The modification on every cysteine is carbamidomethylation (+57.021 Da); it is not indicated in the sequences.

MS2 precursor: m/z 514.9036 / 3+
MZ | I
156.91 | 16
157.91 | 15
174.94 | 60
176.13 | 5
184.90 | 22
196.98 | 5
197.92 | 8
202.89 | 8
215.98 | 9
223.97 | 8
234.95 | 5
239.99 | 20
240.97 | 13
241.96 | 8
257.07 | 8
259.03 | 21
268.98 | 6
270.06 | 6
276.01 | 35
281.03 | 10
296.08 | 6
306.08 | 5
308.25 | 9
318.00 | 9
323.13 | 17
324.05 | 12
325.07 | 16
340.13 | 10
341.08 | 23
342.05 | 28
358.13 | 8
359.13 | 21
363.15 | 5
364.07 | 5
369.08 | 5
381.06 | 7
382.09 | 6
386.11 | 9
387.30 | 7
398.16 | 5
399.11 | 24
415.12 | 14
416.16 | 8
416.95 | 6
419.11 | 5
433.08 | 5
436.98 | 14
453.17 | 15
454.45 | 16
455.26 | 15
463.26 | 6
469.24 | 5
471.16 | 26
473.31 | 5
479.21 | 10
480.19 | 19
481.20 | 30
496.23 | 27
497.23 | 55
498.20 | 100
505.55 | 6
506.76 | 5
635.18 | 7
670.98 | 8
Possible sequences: {"SDDDSDKRTHNPR": "high, 90%"}
Modified residues: none
Elemental formula: C59H95N23O26
Error: +4.6 ppm
Backbone bonds with an ion: 4 of 12
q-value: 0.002
Neutral mass: 1541.689 Da
Residues the ladder does not order: S1-D2, S5-D6, K7-H10, N11-R13
Ion assignments:
mz,ion
174.94,y(1) or a(2)
415.12,b(4)-H2O
386.11,y(3)
318.00,b(3) or b(6)++
670.98,y(11)++
635.18,b(6)
433.08,b(4)

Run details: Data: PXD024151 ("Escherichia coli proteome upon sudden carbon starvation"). The origin of the sample is Escherichia coli. The sample: material: cells. The protease here was trypsin. Fragmentation by CID; spectra measured on LTQ Orbitrap Elite. Low-resolution MS/MS; allow 0.5 m/z on fragment masses.